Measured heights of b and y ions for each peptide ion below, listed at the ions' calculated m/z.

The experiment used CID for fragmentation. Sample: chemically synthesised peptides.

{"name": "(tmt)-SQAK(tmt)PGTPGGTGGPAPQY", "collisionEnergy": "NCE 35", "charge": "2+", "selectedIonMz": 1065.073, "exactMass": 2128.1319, "mz_values": [317.202, 407.193, 445.261, 516.298, 575.282, 632.304, 641.880, 670.390, 689.325, 720.914, 749.425, 777.936, 790.373, 826.462, 847.394, 861.981, 873.556, 904.416, 906.976, 910.507, 974.536, 1001.469, 1027.630, 1128.678, 1256.591, 1282.752, 1339.773, 1440.821, 1497.843, 1554.864, 1613.849, 1684.886, 1722.954], "intensity_values": [2.0, 5.0, 6.0, 3.0, 3.0, 4.0, 4.0, 3.0, 4.0, 2.0, 4.0, 17.0, 1.0, 6.0, 100.0, 36.0, 35.0, 3.0, 2.0, 4.0, 32.0, 34.0, 2.0, 25.0, 16.0, 1.0, 2.0, 4.0, 2.0, 3.0, 1.0, 1.0, 8.0], "assignment": ["b1", "y3", "b2", "b3", "y5", "y6", "b9²⁺", "b10²⁺", "y7", "b11²⁺", "b12²⁺", "b13²⁺", "y8", "b14²⁺", "y9", "b15²⁺", "b4", "y10", "y17²⁺", "b16²⁺", "b17²⁺", "y11", "b6", "b7", "y14", "b9", "b10", "b11", "b12", "b13", "y15", "y16", "b15"]}

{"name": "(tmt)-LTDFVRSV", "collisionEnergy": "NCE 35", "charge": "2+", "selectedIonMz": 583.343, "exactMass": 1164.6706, "mz_values": [205.118, 230.648, 343.254, 361.219, 361.695, 444.302, 460.288, 481.287, 524.803, 559.329, 607.356, 706.397, 722.383, 805.466, 823.431], "intensity_values": [3.0, 2.0, 12.0, 7.0, 1.0, 6.0, 3.0, 49.0, 31.0, 100.0, 82.0, 13.0, 4.0, 14.0, 16.0], "assignment": ["y2", "y4²⁺", "b1", "y3", "y6²⁺", "b2", "y4", "b6²⁺", "b7²⁺", "b3", "y5", "b4", "y6", "b5", "y7"]}

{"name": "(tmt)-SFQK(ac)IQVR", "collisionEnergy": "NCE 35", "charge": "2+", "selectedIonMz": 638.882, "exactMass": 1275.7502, "mz_values": [258.169, 274.187, 317.202, 343.221, 381.721, 402.246, 438.263, 464.271, 502.292, 515.330, 551.827, 592.329, 685.436, 762.435, 813.494, 875.519, 960.562, 1003.577, 1102.646], "intensity_values": [2.0, 8.0, 23.0, 3.0, 68.0, 14.0, 11.0, 16.0, 3.0, 21.0, 10.0, 32.0, 28.0, 100.0, 32.0, 75.0, 44.0, 61.0, 38.0], "assignment": ["y4²⁺", "y2", "b1", "y5²⁺", "b4²⁺", "y3", "b5²⁺", "b2", "b6²⁺", "y4", "b7²⁺", "b3", "y5", "b4", "y6", "b5", "y7", "b6", "b7"]}

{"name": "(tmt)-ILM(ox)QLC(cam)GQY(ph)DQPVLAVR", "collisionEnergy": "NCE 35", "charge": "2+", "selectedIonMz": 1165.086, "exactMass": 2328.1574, "mz_values": [343.254, 345.224, 456.338, 458.309, 557.377, 603.374, 654.430, 731.432, 782.488, 799.873, 844.516, 863.903, 897.515, 993.962, 1004.547, 1061.568, 1140.545, 1189.627, 1268.604, 1325.625, 1432.657, 1485.656, 1547.684, 1598.740, 1675.742, 1871.863, 1873.834, 1984.948, 1986.918], "intensity_values": [5.0, 4.0, 14.0, 11.0, 2.0, 7.0, 30.0, 10.0, 100.0, 1.0, 18.0, 2.0, 6.0, 2.0, 18.0, 6.0, 10.0, 7.0, 2.0, 31.0, 4.0, 8.0, 53.0, 11.0, 19.0, 6.0, 5.0, 5.0, 8.0], "assignment": ["b1", "y3", "b2", "y4", "y5", "b3", "y6", "b4", "y7", "y13²⁺", "b5", "y14²⁺", "y8", "y16²⁺", "b6", "b7", "y9", "b8", "y10", "y11", "b9", "y12", "b10", "y13", "b11", "b13", "y15", "b14", "y16"]}

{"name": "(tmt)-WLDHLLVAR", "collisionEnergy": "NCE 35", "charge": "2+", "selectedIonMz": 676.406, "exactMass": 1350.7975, "mz_values": [345.224, 391.213, 416.250, 447.755, 458.309, 468.785, 504.297, 529.334, 553.832, 571.393, 589.350, 644.361, 708.452, 781.419, 823.478, 894.503, 936.562, 1007.588, 1106.656, 1177.693], "intensity_values": [12.0, 17.0, 11.0, 15.0, 43.0, 2.0, 14.0, 9.0, 5.0, 68.0, 8.0, 100.0, 83.0, 9.0, 11.0, 6.0, 17.0, 6.0, 4.0, 7.0], "assignment": ["y3", "b4²⁺", "b1", "b5²⁺", "y4", "y8²⁺", "b6²⁺", "b2", "b7²⁺", "y5", "b8²⁺", "b3", "y6", "b4", "y7", "b5", "y8", "b6", "b7", "b8"]}